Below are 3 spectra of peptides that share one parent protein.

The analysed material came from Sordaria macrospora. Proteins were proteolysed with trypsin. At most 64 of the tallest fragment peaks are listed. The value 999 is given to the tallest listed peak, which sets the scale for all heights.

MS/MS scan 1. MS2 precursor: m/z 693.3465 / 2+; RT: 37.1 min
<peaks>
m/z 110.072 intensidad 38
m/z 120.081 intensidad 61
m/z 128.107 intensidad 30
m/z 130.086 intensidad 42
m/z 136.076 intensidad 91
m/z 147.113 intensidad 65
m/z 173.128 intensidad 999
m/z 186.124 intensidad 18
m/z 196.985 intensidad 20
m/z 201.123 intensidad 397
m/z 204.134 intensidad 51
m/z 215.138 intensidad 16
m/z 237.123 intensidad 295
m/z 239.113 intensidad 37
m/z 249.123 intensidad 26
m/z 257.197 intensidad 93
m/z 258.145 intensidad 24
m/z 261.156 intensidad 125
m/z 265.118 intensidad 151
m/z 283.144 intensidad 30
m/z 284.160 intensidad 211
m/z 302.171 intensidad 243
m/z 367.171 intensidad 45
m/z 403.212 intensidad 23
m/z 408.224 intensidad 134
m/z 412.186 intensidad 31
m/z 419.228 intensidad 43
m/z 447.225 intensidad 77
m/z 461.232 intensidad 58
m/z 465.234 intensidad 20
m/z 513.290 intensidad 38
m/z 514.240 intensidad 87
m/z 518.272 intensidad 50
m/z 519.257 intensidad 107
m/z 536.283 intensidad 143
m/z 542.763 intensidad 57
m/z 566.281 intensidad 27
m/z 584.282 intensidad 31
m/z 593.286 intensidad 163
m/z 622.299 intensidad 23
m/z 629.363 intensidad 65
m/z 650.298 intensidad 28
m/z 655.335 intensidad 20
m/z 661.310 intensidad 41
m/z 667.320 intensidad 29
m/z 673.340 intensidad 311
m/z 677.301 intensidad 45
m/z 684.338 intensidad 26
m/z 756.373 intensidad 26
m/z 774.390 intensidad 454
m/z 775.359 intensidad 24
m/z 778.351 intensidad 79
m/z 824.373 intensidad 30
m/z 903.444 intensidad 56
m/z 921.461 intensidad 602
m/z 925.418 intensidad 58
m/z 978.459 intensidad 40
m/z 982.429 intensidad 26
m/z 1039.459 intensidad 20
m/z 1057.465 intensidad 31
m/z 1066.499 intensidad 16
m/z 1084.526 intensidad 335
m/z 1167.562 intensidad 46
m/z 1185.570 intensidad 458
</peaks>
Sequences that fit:
1) SITYFTHQFGGK (very high, 99%)
Peak identities:
<peaks>
m/z 110.072 intensidad 38 (imm. H)
m/z 120.081 intensidad 61 (imm. F)
m/z 128.107 intensidad 30 (?)
m/z 130.086 intensidad 42 (y(1)-17)
m/z 136.076 intensidad 91 (imm. Y)
m/z 147.113 intensidad 65 (y(1))
m/z 173.128 intensidad 999 (a(2))
m/z 186.124 intensidad 18 (y(2)-18)
m/z 196.985 intensidad 20 (?)
m/z 201.123 intensidad 397 (b(2))
m/z 204.134 intensidad 51 (y(2))
m/z 215.138 intensidad 16 (IT internal)
m/z 237.123 intensidad 295 (TY-28 internal)
m/z 239.113 intensidad 37 (TH internal)
m/z 249.123 intensidad 26 (FT internal)
m/z 257.197 intensidad 93 (?)
m/z 258.145 intensidad 24 (?)
m/z 261.156 intensidad 125 (y(3))
m/z 265.118 intensidad 151 (TY internal)
m/z 283.144 intensidad 30 (?)
m/z 284.160 intensidad 211 (b(3)-18)
m/z 302.171 intensidad 243 (b(3))
m/z 367.171 intensidad 45 (THQ internal)
m/z 403.212 intensidad 23 (?)
m/z 408.224 intensidad 134 (y(4))
m/z 412.186 intensidad 31 (TYF internal)
m/z 419.228 intensidad 43 (?)
m/z 447.225 intensidad 77 (b(4)-18)
m/z 461.232 intensidad 58 (y(8)^2+)
m/z 465.234 intensidad 20 (b(4))
m/z 513.290 intensidad 38 (?)
m/z 514.240 intensidad 87 (FTHQ internal)
m/z 518.272 intensidad 50 (?)
m/z 519.257 intensidad 107 (y(5)-17)
m/z 536.283 intensidad 143 (y(5))
m/z 542.763 intensidad 57 (y(9)^2+)
m/z 566.281 intensidad 27 (?)
m/z 584.282 intensidad 31 (y(10)-18^2+)
m/z 593.286 intensidad 163 (y(10)^2+)
m/z 622.299 intensidad 23 (?)
m/z 629.363 intensidad 65 (?)
m/z 650.298 intensidad 28 (?)
m/z 655.335 intensidad 20 (?)
m/z 661.310 intensidad 41 (?)
m/z 667.320 intensidad 29 (?)
m/z 673.340 intensidad 311 (y(6))
m/z 677.301 intensidad 45 (?)
m/z 684.338 intensidad 26 (precursor-18^2+)
m/z 756.373 intensidad 26 (y(7)-18)
m/z 774.390 intensidad 454 (y(7))
m/z 775.359 intensidad 24 (?)
m/z 778.351 intensidad 79 (?)
m/z 824.373 intensidad 30 (?)
m/z 903.444 intensidad 56 (y(8)-18)
m/z 921.461 intensidad 602 (y(8))
m/z 925.418 intensidad 58 (?)
m/z 978.459 intensidad 40 (b(8))
m/z 982.429 intensidad 26 (?)
m/z 1039.459 intensidad 20 (?)
m/z 1057.465 intensidad 31 (?)
m/z 1066.499 intensidad 16 (?)
m/z 1084.526 intensidad 335 (y(9))
m/z 1167.562 intensidad 46 (y(10)-18)
m/z 1185.570 intensidad 458 (y(10))
</peaks>

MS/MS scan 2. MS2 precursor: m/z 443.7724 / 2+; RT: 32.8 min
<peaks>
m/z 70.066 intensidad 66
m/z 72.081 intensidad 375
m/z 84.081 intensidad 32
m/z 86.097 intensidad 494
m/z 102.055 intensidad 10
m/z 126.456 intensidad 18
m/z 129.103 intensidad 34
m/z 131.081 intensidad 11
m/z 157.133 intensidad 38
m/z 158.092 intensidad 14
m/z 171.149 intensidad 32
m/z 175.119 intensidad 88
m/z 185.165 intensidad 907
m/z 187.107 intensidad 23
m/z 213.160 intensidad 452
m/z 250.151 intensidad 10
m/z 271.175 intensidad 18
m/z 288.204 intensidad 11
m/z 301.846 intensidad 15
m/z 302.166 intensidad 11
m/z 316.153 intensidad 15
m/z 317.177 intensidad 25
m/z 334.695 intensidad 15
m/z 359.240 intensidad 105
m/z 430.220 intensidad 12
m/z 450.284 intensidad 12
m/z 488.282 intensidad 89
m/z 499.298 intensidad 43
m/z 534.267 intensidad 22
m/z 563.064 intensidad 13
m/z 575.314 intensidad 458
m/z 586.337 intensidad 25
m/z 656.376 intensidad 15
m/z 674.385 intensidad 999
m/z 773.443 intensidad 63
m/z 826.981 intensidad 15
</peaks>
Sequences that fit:
1) LVVSEALR (very high, 99%)
Peak identities:
<peaks>
m/z 70.066 intensidad 66 (?)
m/z 72.081 intensidad 375 (imm. V)
m/z 84.081 intensidad 32 (?)
m/z 86.097 intensidad 494 (imm. L/I)
m/z 102.055 intensidad 10 (imm. E)
m/z 126.456 intensidad 18 (?)
m/z 129.103 intensidad 34 (?)
m/z 131.081 intensidad 11 (?)
m/z 157.133 intensidad 38 (?)
m/z 158.092 intensidad 14 (y(1)-17)
m/z 171.149 intensidad 32 (?)
m/z 175.119 intensidad 88 (y(1))
m/z 185.165 intensidad 907 (a(2))
m/z 187.107 intensidad 23 (VS internal)
m/z 213.160 intensidad 452 (b(2))
m/z 250.151 intensidad 10 (?)
m/z 271.175 intensidad 18 (y(2)-17)
m/z 288.204 intensidad 11 (y(2))
m/z 301.846 intensidad 15 (?)
m/z 302.166 intensidad 11 (?)
m/z 316.153 intensidad 15 (VSE internal)
m/z 317.177 intensidad 25 (?)
m/z 334.695 intensidad 15 (?)
m/z 359.240 intensidad 105 (y(3))
m/z 430.220 intensidad 12 (?)
m/z 450.284 intensidad 12 (?)
m/z 488.282 intensidad 89 (y(4))
m/z 499.298 intensidad 43 (?)
m/z 534.267 intensidad 22 (?)
m/z 563.064 intensidad 13 (?)
m/z 575.314 intensidad 458 (y(5))
m/z 586.337 intensidad 25 (?)
m/z 656.376 intensidad 15 (y(6)-18)
m/z 674.385 intensidad 999 (y(6))
m/z 773.443 intensidad 63 (y(7))
m/z 826.981 intensidad 15 (?)
</peaks>

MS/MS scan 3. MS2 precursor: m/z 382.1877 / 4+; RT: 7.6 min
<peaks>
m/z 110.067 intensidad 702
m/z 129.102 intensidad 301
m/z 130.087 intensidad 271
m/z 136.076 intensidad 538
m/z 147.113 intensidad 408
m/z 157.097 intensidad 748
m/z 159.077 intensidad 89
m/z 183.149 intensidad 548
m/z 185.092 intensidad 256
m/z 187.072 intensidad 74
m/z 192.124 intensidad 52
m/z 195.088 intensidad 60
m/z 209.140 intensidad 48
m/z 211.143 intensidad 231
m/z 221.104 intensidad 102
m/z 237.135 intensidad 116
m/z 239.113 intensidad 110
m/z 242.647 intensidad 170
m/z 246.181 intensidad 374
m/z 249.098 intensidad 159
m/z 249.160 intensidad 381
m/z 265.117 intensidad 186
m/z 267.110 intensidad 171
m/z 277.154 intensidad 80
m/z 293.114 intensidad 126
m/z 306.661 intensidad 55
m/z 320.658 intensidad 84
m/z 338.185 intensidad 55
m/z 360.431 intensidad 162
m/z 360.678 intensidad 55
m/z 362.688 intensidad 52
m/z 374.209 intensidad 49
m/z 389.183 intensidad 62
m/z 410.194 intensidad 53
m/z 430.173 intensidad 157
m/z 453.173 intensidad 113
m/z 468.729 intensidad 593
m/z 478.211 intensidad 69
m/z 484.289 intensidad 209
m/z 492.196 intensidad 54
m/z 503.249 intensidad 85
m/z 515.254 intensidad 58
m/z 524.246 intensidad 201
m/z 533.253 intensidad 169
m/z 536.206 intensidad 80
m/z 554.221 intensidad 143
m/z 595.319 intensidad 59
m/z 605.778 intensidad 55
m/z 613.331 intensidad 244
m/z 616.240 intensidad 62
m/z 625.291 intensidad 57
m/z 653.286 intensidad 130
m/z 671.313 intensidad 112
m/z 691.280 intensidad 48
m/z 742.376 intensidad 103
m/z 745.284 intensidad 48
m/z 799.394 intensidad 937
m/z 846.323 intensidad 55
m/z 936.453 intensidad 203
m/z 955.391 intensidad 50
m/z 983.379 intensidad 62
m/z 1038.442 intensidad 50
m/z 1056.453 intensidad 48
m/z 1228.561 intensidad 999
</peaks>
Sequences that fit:
1) SPLYEHGEETHVK (very high, 99%)
Peak identities:
<peaks>
m/z 110.067 intensidad 702 (?)
m/z 129.102 intensidad 301 (y(1)-18)
m/z 130.087 intensidad 271 (y(1)-17)
m/z 136.076 intensidad 538 (imm. Y)
m/z 147.113 intensidad 408 (y(1))
m/z 157.097 intensidad 748 (a(2))
m/z 159.077 intensidad 89 (GE-28 internal)
m/z 183.149 intensidad 548 (PL-28 internal)
m/z 185.092 intensidad 256 (b(2))
m/z 187.072 intensidad 74 (GE internal)
m/z 192.124 intensidad 52 (y(3)^2+)
m/z 195.088 intensidad 60 (HG internal)
m/z 209.140 intensidad 48 (HV-28 internal)
m/z 211.143 intensidad 231 (PL internal)
m/z 221.104 intensidad 102 (TH-18 internal)
m/z 237.135 intensidad 116 (HV internal)
m/z 239.113 intensidad 110 (TH internal)
m/z 242.647 intensidad 170 (y(4)^2+)
m/z 246.181 intensidad 374 (y(2))
m/z 249.098 intensidad 159 (EH-18 internal)
m/z 249.160 intensidad 381 (LY-28 internal)
m/z 265.117 intensidad 186 (YE-28 internal)
m/z 267.110 intensidad 171 (EH internal)
m/z 277.154 intensidad 80 (LY internal)
m/z 293.114 intensidad 126 (YE internal)
m/z 306.661 intensidad 55 (?)
m/z 320.658 intensidad 84 (?)
m/z 338.185 intensidad 55 (THV internal)
m/z 360.431 intensidad 162 (y(12)^4+)
m/z 360.678 intensidad 55 (?)
m/z 362.688 intensidad 52 (y(6)-18^2+)
m/z 374.209 intensidad 49 (PLY internal)
m/z 389.183 intensidad 62 (?)
m/z 410.194 intensidad 53 (y(10)^3+)
m/z 430.173 intensidad 157 (YEH internal)
m/z 453.173 intensidad 113 (EHGE internal)
m/z 468.729 intensidad 593 (y(8)^2+)
m/z 478.211 intensidad 69 (?)
m/z 484.289 intensidad 209 (y(4))
m/z 492.196 intensidad 54 (?)
m/z 503.249 intensidad 85 (PLYE internal)
m/z 515.254 intensidad 58 (?)
m/z 524.246 intensidad 201 (y(9)-18^2+)
m/z 533.253 intensidad 169 (y(9)^2+)
m/z 536.206 intensidad 80 (?)
m/z 554.221 intensidad 143 (?)
m/z 595.319 intensidad 59 (y(5)-18)
m/z 605.778 intensidad 55 (y(10)-18^2+)
m/z 613.331 intensidad 244 (y(5))
m/z 616.240 intensidad 62 (?)
m/z 625.291 intensidad 57 (?)
m/z 653.286 intensidad 130 (?)
m/z 671.313 intensidad 112 (?)
m/z 691.280 intensidad 48 (?)
m/z 742.376 intensidad 103 (y(6))
m/z 745.284 intensidad 48 (?)
m/z 799.394 intensidad 937 (y(7))
m/z 846.323 intensidad 55 (?)
m/z 936.453 intensidad 203 (y(8))
m/z 955.391 intensidad 50 (?)
m/z 983.379 intensidad 62 (?)
m/z 1038.442 intensidad 50 (?)
m/z 1056.453 intensidad 48 (?)
m/z 1228.561 intensidad 999 (y(10))
</peaks>

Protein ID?
ACT domain-containing protein (SMACR_02388, A0A8S8ZRP7).

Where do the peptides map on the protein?
LVVSEALR (220-227), SITYFTHQFGGK (235-246), SPLYEHGEETHVK (292-304).

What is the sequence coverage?
The sequence coverage is 33 of 318 residues, equal to 10%.